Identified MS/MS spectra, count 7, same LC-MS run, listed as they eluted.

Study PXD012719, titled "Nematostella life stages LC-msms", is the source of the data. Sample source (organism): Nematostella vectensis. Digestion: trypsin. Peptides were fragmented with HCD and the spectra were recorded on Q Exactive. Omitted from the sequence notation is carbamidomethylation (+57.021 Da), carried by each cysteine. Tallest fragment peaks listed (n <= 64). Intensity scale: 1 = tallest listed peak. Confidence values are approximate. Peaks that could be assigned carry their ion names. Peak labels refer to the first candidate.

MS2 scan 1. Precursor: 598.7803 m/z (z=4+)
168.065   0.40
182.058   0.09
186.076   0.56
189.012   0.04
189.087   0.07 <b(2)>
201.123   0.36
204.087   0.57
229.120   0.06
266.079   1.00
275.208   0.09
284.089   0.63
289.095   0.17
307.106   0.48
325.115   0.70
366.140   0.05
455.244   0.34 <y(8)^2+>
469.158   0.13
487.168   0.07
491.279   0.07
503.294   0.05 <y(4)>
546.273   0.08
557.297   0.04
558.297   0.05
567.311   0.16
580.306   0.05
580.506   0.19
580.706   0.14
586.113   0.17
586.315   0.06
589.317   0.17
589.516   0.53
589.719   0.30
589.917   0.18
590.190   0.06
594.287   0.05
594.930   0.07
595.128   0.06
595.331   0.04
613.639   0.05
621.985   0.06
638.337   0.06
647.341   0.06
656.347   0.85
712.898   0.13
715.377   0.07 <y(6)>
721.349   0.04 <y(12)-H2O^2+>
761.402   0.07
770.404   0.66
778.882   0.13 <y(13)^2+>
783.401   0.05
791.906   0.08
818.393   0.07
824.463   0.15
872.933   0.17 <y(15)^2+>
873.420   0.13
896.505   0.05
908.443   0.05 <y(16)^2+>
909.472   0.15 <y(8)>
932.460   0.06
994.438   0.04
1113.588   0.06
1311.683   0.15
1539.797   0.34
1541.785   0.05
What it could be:
* TSGENSATSPHFHEPPPDKNNK picked at isotope +1	90%
Theoretical neutral mass: 2390.0887 Da | Share of listed intensity explained: 9% | Measured neutral mass: 2391.092 Da (M+1 peak)

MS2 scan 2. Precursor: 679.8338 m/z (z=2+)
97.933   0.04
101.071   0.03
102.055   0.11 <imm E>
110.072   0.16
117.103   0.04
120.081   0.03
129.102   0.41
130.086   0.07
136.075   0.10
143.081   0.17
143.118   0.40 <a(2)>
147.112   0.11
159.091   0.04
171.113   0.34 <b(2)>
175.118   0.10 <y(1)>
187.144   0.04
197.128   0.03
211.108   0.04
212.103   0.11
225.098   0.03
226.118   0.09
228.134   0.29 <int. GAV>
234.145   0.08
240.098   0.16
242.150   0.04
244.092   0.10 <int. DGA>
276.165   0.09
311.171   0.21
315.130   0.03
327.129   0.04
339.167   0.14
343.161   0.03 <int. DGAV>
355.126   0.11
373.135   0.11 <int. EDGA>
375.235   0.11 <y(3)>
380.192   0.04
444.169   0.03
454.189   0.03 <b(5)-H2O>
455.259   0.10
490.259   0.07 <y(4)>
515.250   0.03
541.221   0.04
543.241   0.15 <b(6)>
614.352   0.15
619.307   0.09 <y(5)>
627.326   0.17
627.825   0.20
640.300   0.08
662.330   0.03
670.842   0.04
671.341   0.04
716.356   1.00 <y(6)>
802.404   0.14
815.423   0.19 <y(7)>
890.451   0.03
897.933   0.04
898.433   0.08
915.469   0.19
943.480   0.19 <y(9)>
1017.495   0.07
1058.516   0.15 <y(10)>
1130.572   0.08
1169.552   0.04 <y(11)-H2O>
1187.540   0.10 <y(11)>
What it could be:
* AVEDGAVPEDSIR picked at isotope +1	99%
Theoretical neutral mass: 1356.6521 Da | Share of listed intensity explained: 47% | Measured neutral mass: 1357.653 Da (M+1 peak)

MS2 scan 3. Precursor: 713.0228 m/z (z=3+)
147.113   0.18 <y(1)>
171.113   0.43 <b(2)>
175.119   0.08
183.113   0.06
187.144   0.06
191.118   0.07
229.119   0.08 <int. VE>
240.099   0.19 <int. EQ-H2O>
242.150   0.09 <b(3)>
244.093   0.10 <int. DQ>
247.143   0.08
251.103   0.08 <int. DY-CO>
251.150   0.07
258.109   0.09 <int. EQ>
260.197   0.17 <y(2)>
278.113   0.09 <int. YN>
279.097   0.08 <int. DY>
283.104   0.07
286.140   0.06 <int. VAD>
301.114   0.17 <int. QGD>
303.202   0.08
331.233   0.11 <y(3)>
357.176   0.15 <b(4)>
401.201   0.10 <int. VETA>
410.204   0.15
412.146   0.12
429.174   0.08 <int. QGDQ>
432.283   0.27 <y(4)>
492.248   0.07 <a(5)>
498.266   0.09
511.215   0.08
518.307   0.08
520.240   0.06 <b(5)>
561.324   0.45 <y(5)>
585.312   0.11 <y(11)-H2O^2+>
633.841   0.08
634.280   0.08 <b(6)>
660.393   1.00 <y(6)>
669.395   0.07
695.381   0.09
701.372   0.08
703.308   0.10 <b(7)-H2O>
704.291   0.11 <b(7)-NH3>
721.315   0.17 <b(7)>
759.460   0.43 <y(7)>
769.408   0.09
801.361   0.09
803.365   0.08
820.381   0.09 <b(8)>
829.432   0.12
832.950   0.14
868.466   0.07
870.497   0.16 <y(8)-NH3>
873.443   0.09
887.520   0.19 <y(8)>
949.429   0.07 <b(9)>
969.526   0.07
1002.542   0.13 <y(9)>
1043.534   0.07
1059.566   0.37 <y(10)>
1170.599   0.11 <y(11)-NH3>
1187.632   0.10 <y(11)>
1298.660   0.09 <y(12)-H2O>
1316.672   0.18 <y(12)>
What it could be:
* AVADYNSVEQGDQVVETAIK picked at isotope +1	99%
Theoretical neutral mass: 2135.0382 Da | Share of listed intensity explained: 74% | Measured neutral mass: 2136.047 Da (M+1 peak)

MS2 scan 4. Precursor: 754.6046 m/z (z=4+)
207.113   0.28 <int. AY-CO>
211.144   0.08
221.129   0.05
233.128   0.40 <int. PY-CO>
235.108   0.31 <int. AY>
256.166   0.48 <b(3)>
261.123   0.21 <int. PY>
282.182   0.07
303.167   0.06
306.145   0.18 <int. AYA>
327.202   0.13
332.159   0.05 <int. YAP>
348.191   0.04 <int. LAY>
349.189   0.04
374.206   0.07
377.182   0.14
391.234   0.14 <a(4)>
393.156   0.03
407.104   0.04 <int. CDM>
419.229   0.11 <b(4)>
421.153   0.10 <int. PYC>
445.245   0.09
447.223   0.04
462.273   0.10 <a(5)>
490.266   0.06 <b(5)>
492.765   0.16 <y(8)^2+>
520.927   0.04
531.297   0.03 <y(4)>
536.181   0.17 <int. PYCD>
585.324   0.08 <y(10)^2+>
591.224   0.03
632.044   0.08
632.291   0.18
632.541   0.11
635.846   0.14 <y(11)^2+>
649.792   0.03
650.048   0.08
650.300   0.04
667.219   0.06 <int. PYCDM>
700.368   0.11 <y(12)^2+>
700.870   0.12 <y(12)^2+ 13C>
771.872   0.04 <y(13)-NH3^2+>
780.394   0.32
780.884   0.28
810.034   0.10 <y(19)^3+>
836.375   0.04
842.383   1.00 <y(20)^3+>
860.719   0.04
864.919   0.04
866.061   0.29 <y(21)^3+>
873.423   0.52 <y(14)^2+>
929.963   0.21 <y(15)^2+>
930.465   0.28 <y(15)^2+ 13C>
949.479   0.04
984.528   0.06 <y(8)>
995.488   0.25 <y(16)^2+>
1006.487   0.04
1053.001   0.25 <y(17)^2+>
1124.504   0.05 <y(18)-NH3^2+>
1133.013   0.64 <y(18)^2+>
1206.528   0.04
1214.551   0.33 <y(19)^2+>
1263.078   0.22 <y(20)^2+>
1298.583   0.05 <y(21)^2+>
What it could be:
* ALAYAPYCDMLWCETGKPNIEEARR picked at isotope +1	99%
Theoretical neutral mass: 3013.3885 Da | Share of listed intensity explained: 78% | Measured neutral mass: 3014.389 Da (M+1 peak)

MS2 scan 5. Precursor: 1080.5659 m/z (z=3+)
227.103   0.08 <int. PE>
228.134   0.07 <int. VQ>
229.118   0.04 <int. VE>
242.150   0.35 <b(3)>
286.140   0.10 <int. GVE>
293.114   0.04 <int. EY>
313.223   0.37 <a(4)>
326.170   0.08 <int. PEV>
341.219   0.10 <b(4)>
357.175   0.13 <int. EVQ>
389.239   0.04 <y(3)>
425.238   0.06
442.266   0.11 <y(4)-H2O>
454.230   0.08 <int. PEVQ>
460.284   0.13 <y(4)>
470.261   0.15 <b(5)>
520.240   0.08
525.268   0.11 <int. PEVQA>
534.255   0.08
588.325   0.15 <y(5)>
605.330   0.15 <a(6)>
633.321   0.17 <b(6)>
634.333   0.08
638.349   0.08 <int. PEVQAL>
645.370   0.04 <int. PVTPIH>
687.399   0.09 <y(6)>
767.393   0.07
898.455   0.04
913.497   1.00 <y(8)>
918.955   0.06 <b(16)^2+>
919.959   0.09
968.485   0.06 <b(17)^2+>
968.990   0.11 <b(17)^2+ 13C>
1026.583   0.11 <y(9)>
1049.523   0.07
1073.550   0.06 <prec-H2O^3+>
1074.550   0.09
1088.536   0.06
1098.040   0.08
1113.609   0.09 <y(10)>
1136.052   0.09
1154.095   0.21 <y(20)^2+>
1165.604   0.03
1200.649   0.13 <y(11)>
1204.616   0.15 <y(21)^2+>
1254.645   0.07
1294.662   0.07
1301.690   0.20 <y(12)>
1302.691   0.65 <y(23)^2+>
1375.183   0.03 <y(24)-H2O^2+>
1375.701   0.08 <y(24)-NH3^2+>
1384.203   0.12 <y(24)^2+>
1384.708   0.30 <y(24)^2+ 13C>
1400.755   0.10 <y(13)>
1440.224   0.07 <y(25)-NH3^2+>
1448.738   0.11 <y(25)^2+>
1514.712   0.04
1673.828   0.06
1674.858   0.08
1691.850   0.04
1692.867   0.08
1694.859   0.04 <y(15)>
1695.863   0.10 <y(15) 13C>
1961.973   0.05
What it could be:
* LAGVEYPVTPIHHQYMVTSSIPEVQALEK picked at isotope +3	99%
Theoretical neutral mass: 3235.6587 Da | Share of listed intensity explained: 82% | Measured neutral mass: 3238.676 Da (M+3 peak)

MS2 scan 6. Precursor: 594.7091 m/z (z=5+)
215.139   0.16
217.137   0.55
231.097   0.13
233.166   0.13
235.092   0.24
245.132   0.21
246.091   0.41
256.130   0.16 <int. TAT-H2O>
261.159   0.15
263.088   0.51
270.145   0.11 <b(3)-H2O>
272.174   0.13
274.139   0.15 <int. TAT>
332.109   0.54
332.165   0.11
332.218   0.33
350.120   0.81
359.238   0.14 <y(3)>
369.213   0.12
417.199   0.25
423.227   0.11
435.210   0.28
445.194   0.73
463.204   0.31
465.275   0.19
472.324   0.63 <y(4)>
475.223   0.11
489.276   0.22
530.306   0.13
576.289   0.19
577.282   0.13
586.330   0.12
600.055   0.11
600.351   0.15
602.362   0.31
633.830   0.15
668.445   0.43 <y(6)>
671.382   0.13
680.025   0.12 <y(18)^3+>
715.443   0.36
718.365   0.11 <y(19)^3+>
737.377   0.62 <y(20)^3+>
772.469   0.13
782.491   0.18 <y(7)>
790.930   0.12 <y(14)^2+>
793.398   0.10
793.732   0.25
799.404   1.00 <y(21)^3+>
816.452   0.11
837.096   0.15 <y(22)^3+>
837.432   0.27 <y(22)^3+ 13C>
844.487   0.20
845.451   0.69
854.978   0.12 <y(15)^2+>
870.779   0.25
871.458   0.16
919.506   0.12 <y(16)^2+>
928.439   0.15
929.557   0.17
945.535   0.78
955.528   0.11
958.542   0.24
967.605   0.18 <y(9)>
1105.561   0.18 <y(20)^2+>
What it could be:
* SVTATLWGDEAEKFEEHAGKNPVLAIR picked at isotope +1	99%
Theoretical neutral mass: 2967.5090 Da | Share of listed intensity explained: 29% | Measured neutral mass: 2968.509 Da (M+1 peak)

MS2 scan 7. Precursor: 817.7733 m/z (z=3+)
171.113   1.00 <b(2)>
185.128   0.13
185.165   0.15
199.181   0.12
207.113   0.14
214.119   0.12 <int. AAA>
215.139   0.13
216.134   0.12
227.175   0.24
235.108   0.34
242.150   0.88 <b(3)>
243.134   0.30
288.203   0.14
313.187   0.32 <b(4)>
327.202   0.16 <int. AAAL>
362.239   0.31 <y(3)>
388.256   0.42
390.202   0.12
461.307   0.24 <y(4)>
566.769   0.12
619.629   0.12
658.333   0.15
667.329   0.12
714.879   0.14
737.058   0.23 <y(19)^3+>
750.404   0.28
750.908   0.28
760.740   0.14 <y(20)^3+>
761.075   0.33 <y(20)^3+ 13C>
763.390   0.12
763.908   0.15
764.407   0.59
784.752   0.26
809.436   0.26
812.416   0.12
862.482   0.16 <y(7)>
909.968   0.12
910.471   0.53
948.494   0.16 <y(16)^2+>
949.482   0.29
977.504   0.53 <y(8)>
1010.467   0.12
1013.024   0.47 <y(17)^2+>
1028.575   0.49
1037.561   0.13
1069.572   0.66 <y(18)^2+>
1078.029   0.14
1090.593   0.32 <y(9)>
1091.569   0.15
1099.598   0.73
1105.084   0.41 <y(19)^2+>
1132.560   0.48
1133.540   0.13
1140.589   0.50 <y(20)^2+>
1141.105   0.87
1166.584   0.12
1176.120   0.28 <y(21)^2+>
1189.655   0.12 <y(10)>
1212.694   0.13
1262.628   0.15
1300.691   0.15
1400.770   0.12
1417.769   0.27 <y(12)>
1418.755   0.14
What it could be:
* VAAALENNHLLDVIDQCLVSKK picked at isotope +1	99%
Theoretical neutral mass: 2449.2999 Da | Share of listed intensity explained: 43% | Measured neutral mass: 2450.298 Da (M+1 peak)